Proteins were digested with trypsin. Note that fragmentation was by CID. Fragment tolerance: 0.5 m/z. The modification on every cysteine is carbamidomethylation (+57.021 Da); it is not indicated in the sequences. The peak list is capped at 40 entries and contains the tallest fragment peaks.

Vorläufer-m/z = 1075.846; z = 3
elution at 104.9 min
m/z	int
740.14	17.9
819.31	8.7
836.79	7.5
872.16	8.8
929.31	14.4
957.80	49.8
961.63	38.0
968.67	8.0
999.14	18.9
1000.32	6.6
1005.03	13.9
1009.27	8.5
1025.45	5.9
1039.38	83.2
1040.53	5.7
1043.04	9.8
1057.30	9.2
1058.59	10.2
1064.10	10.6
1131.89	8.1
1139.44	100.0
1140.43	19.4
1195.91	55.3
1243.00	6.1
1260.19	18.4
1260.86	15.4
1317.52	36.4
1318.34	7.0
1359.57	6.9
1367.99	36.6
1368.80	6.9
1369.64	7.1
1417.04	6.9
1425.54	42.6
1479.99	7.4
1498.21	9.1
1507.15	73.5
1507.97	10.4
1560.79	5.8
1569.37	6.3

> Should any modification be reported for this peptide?
The answer is no.

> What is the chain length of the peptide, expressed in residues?
27 residues long.

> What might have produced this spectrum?
VNYDTNEITVYGNTYPLKDTCFQTVNR
Conf.: 99%

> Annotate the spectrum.
y12++: 740.14
b7-NH3: 819.31
y14++: 872.16
y15++: 929.31
y16++: 957.80
y25+++: 1005.03
y8: 1025.45
y17++: 1039.38
y26+++: 1043.04
y19++: 1139.44
y20++: 1195.91
y21++: 1260.19
y22++: 1317.52
y23++: 1367.99
b12: 1369.64
y24++: 1425.54
y25++: 1507.15

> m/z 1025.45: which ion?
m/z: 1025.45 | Ion: y8 | Description: the last 8 residues (TCFQTVNR), charge 1+

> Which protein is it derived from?
Fructose-1,6-bisphosphatase class 3 (fbp, A6QK04), residues 347 to 373.

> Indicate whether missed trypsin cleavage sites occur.
After K18; 1 in total.

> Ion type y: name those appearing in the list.
y8, y12, y14, y15, y16, y17, y19, y20, y21, y22, y23, y24, y25 and y26.